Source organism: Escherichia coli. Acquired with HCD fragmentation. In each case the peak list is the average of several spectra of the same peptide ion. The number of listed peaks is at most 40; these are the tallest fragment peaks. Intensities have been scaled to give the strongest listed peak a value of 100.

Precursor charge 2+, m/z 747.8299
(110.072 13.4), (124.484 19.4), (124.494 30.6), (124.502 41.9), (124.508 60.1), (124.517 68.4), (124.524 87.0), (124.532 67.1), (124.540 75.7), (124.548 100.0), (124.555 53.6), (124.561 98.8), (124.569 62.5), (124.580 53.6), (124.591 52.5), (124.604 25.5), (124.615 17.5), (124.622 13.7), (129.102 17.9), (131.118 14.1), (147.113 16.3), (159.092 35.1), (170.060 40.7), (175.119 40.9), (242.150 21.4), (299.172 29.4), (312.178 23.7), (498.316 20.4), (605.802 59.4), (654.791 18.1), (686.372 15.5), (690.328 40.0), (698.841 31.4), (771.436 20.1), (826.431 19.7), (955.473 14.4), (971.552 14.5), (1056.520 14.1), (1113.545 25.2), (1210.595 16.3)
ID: WPGTES[Phospho]AFQVHR (strong, 95%)
Elemental formula: C64H92N19O21P | Monoisotopic mass: 1493.6453 Da | Share of listed intensity explained: 22% | Backbone bonds with an ion: 4 of 11 | From protein: Uncharacterized N-acetyltransferase YhbS (yhbS, P63417) | Order not shown by the fragments: P2-A7, F8-V10
Assignments: imm H 110.07; imm W 159.09; y1 175.12; y2 312.18; y11-98^2 605.80; y11^2 654.79; y5 686.37; p-98^2 698.84; y7-98 826.43; y8-98 955.47; y9-98 1056.52; y10-98 1113.55; y11-98 1210.60